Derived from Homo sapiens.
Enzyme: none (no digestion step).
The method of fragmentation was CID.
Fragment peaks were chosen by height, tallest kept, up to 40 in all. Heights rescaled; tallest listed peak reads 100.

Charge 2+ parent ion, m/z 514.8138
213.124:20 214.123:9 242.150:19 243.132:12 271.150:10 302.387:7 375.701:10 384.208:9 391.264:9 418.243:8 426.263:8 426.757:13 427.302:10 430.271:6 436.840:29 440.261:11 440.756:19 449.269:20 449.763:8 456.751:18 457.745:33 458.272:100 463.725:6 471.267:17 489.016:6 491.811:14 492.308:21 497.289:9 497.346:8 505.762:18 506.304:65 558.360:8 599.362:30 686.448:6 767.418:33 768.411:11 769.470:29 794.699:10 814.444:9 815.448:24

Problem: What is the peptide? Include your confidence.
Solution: NRLSKGLQI, 99%

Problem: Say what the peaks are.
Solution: y4 at 430.27, y5 at 558.36, b2 at 271.15, b4 at 471.27, b5 at 599.36, b7 at 769.47, b8++ at 449.27, y2-H2O at 242.15, y2-NH3 at 243.13, b8-H2O++ at 440.26, b8-NH3++ at 440.76, p-NH3++ at 506.30

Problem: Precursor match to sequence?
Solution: The theoretical m/z is 514.8142, which gives an error of -0.8 ppm.

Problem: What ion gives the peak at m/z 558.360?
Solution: Peak at m/z 558.360, assigned y5: the last 5 residues (KGLQI), charge 1+.